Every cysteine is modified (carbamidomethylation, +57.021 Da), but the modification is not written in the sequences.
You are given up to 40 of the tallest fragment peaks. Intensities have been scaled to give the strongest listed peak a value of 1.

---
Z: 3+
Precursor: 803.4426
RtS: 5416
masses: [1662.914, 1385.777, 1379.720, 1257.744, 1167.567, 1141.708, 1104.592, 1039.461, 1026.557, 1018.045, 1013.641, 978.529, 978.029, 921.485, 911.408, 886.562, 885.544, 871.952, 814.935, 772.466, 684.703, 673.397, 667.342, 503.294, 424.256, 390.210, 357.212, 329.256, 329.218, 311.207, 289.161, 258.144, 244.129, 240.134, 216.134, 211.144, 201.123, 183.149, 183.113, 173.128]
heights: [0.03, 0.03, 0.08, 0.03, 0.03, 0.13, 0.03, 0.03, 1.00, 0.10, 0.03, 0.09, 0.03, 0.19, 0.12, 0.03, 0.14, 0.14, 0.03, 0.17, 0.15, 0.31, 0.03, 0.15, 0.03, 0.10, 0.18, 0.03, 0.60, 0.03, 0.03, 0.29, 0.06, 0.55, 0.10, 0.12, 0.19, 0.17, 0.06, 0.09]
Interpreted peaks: {"y2": 289.161, "y3": 390.210, "y4": 503.294, "y6": 673.397, "y7": 772.466, "y8": 885.544, "y9": 1013.641, "y10": 1141.708, "y12": 1385.777, "y14++": 814.935, "y15++": 871.952, "y16++": 921.485, "y17++": 978.029, "y18++": 1026.557, "y20++": 1104.592, "b2": 201.123, "b3": 258.144, "b4": 357.212, "y18-NH3++": 1018.045, "b2-H2O": 183.113, "b3-H2O": 240.134, "a2": 173.128, "a4": 329.218, "internal PI-CO": 183.149, "internal PI": 211.144, "internal SGV": 244.129, "internal PIVN": 424.256, "internal PIVNNE": 667.342}
Sequences that fit:
* ISGVPIVNNEEDQKLVGIITNR	99%
Mods: none
Chemical formula: C104H178N30O35
Matched intensity: 87%
Backbone bonds with an ion: 16 of 21
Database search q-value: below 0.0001
Precursor neutral mass: 2407.306 Da

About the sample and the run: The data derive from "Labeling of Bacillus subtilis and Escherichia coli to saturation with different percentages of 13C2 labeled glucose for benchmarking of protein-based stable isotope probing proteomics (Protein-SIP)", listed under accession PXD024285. The study's record names Escherichia coli and Bacillus subtilis subsp. subtilis 6051-HGW. Conditions of this sample: strain: ATCC 6051; material: cells; medium: Bacillus minimal medium with glucose; treatment: glucose-2-13C labeling; dose: 0% 13C2 glucose (natural abundance). Enzyme: trypsin. Fragment spectra were generated by HCD and measured on Q Exactive Plus.